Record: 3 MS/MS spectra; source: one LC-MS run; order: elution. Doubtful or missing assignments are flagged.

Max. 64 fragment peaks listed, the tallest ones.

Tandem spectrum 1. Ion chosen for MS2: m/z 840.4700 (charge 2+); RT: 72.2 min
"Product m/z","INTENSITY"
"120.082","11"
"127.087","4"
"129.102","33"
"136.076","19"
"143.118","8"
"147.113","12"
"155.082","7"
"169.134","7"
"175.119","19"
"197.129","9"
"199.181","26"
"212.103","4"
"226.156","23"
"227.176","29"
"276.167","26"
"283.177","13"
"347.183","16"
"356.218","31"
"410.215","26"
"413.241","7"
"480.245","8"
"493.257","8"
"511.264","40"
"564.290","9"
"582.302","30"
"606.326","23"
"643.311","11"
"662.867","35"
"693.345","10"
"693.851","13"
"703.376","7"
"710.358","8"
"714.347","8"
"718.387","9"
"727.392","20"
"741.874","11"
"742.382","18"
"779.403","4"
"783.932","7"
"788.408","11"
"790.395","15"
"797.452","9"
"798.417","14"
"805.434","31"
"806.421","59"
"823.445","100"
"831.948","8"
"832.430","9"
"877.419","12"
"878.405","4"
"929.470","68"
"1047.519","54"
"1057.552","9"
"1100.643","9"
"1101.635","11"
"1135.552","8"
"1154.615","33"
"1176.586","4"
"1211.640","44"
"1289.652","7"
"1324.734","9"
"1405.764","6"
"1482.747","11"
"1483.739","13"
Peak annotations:
175.12	y(1) +R
276.17	y(2) +T
703.38	y(6)
929.47	y(8) +PE
1154.62	y(10) +PK
1211.64	y(11) +G
606.33	y(11) 2+
1324.73	y(12) +L
662.87	y(12) 2+
727.39	y(13) 2+ +E
783.93	y(14) 2+ +L
227.18	b(2) +LL
356.22	b(3) +E
718.39	y(13)-H2O 2+
199.18	a(2)
831.95	parent-NH3 2+
283.18	int GPK
413.24	int LELG
Candidates, best first:
1. LLELGPKPEVAQQ[+0.9840]TR (0.65)
2. LLELGPKPEVAQ[+0.9840]QTR (0.35)
The fragments leave the site open.
Protein: Coatomer subunit alpha (COPA, P53621)
Protein's organism: Homo sapiens

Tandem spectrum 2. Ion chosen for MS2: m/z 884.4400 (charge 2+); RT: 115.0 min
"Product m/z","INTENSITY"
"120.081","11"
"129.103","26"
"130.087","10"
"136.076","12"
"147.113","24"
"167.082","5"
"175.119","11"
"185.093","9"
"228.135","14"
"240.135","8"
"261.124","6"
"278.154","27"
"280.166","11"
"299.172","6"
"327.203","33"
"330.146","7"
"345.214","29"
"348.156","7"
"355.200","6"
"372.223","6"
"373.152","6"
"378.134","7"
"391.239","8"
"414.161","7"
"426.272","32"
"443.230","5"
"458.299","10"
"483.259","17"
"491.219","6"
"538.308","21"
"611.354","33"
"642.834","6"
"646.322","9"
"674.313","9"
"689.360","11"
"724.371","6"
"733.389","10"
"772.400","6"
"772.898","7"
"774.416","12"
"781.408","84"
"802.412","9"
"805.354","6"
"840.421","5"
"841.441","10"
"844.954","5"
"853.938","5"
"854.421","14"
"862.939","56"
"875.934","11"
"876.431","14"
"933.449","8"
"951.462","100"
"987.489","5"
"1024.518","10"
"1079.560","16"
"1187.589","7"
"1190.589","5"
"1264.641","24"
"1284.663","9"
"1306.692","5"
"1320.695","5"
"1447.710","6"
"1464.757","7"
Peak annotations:
147.11	y(1) +K
278.15	y(2) +M
391.24	y(3) +L
538.31	y(4) +F
951.46	y(9)
1079.56	y(10) +K
1264.64	y(12) +GQ
689.36	y(13) 2+ +L
1464.76	y(14) +S
781.41	y(15) 2+ +P
129.10	y(1)-H2O
130.09	y(1)-NH3
933.45	y(9)-H2O
1190.59	y(11)-NH3
724.37	y(14)-NH3 2+
772.40	y(15)-H2O 2+
772.90	y(15)-NH3 2+
373.15	b(3)-H2O
875.93	parent-NH3 2+
167.08	int PS-H2O
185.09	int PS
299.17	int LGQ
355.20	int PSLG
414.16	int PGGSD
483.26	int PSLGQ
611.35	int PSLGQK
120.08	F immonium
136.08	Y immonium
876.43	parent-NH3 2+ M+1
Candidates, best first:
1. [+43.0058]-YPSLGQKPGGSDFLMK (0.99)
Modifications: carbamylation on the N-terminus
Protein: Alpha-endosulfine (ENSA, O43768)
Protein's organism: Homo sapiens

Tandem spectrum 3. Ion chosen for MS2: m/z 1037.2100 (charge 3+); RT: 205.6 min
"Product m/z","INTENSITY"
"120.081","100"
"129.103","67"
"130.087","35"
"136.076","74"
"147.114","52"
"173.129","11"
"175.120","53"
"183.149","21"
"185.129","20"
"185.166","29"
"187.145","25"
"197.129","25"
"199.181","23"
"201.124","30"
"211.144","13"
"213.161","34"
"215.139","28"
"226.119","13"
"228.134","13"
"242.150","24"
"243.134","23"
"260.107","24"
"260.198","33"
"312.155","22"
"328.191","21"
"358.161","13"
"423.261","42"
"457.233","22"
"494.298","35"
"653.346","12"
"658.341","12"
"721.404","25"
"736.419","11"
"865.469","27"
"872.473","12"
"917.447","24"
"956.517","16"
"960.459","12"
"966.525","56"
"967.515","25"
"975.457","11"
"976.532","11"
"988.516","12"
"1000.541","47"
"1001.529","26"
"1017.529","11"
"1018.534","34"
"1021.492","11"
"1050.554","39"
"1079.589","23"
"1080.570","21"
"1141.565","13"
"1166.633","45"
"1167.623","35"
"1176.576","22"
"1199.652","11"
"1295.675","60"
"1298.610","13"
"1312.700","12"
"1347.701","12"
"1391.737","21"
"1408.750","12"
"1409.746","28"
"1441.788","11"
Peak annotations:
147.11	y(1) +K
260.20	y(2) +L
423.26	y(3) +Y
494.30	y(4) +A
736.42	y(6) +EL
865.47	y(7) +E
966.53	y(8) +T
1079.59	y(9) +L
1166.63	y(10) +S
1295.68	y(11) +E
1408.75	y(12) +I
213.16	b(2) +VL
328.19	b(3) +D
457.23	b(4) +E
1199.65	b(11)
1441.79	b(13) +LE
721.40	b(13) 2+
129.10	y(1)-H2O
130.09	y(1)-NH3
1391.74	y(12)-NH3
653.35	b(6)-H2O
185.17	a(2)
173.13	int SL-CO
185.13	int LA
187.15	int LT-CO
197.13	int LT-H2O
201.12	int SL
215.14	int LT
242.15	int QI
243.13	int EL
260.11	int MQ
358.16	int LDE
136.08	Y immonium
1409.75	y(12) M+1
Candidates, best first:
1. VLDELTLTKADLEMQIESLTEELAYLK via the M+1 peak (0.60)
2. VLDELTLTKADLEMQ[+0.9840]IESLTEELAYLK (0.30)
A deamidated peptide is hard to tell from a heavier isotope of the unmodified one.
Protein: Keratin, type I cytoskeletal 10 (KRT10, P13645)
Protein's organism: Homo sapiens

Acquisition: The sample was obtained from Homo sapiens. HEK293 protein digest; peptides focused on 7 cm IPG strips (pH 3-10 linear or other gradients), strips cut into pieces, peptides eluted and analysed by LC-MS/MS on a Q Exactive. Conditions of this sample: run type: fraction series; strain: HEK293; material: cells; dose: 250 µg peptide; fraction: 05. Proteins were subjected to digestion with trypsin. The experiment used HCD for fragmentation.